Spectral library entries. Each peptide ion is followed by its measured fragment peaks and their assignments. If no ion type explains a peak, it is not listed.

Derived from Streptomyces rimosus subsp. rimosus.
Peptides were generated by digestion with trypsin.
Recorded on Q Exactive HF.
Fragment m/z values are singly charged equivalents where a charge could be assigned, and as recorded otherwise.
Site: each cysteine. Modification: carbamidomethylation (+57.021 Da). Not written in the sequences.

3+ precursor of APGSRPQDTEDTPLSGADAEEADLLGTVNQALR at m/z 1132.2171
298.175  5 <internal-PLS>
359.240  5 <y3>
469.254  4 <b5>
541.261  8 <internal-PLSGAD>
601.343  18 <y5>
700.414  10 <y6>
801.460  17 <y7>
809.388  5 <b8>
858.480  100 <y8>
971.567  51 <y9>
1039.484  7 <b10>
1154.509  27 <b11>
1199.674  32 <y11>
1212.556  7 <b24++>
1237.553  7 <b12-H2O>
1255.555  43 <b12>
1270.719  30 <y12>
1382.721  4 <y13-NH3>
1399.754  38 <y13>
1465.696  14 <b14>
1528.796  12 <y14>
1552.728  9 <b15>
1609.747  4 <b16>
1680.786  10 <b17>
1714.862  11 <y16>
1795.822  11 <b18>
1995.895  5 <b20>
2311.004  18 <b23>
Confidence: near certain

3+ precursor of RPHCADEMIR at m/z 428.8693
102.055  7 <imm(E)>
104.054  8 <imm(M)>
110.072  66 <imm(H)>
112.087  11 <imm(R-NH3)>
133.043  49 <imm(C(cam))>
157.108  5 <y1-H2O>
158.093  12 <y1-NH3>
175.119  49 <y1>
187.109  25 <b3-H2O++>
204.080  9 <internal-CA-CO>
232.076  4 <internal-CA>
237.135  4 <b2-NH3>
245.077  5 <internal-DE>
254.162  100 <b2>
267.124  5 <b4-H2O++>
271.177  8 <y2-NH3>
288.206  11 <y2>
298.097  8 <internal-HC>
347.102  5 <internal-CAD>
373.210  29 <b3-H2O>
391.221  41 <b3>
419.245  30 <y3>
484.161  4 <internal-HCAD>
523.255  47 <a4>
530.275  11 <y4-H2O>
548.289  54 <y4>
551.251  39 <b4>
663.313  56 <y5>
734.353  44 <y6>
737.313  22 <b6>
866.359  9 <b7>
877.353  5 <y7-NH3>
894.382  26 <y7>
1031.440  18 <y8>
Confidence: near certain

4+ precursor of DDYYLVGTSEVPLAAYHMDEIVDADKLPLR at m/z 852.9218
249.160  2 <internal-YL-CO>
277.155  2 <internal-YL>
282.181  2 <internal-PLA>
301.129  2 <internal-YH>
316.151  2 <internal-SEV>
327.134  2 <internal-YY>
353.219  2 <internal-PLAA>
366.130  2 <a3>
375.152  3 <internal-GTSE>
385.256  4 <y3>
394.125  16 <b3>
498.340  2 <y4>
529.193  2 <a4>
557.189  9 <b4>
626.436  5 <y5>
642.275  2 <a5>
653.343  4 <internal-PLAAYH>
670.271  5 <b5>
812.502  5 <y7>
927.530  5 <y8>
1026.599  4 <y9>
1139.686  2 <y10>
1268.728  3 <y11>
1383.751  6 <y12>
1514.790  7 <y13>
1633.831  2 <y14-H2O>
1651.850  14 <y14>
1814.913  8 <y15>
1885.948  7 <y16>
1956.985  9 <y17>
2070.072  5 <y18>
2149.115  5 <y19-H2O>
2167.125  100 <y19>
2266.198  11 <y20>
2395.230  3 <y21>
2482.262  5 <y22>
2640.339  5 <y24>
Confidence: near certain

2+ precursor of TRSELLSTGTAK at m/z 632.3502
129.103  8 <y1-H2O>
130.087  4 <y1-NH3>
147.113  7 <y1>
218.150  4 <y2>
241.130  1 <b2-NH3>
376.221  1 <y4>
564.302  2 <y6>
587.316  1 <b5>
700.400  3 <b6>
787.432  1 <b7>
945.500  2 <b9>
1006.536  2 <y10>
1018.551  1 <a10>
1028.538  1 <b10-H2O>
1046.552  2 <b10>
1117.599  2 <b11>
1263.692  100 <prec>
Confidence: near certain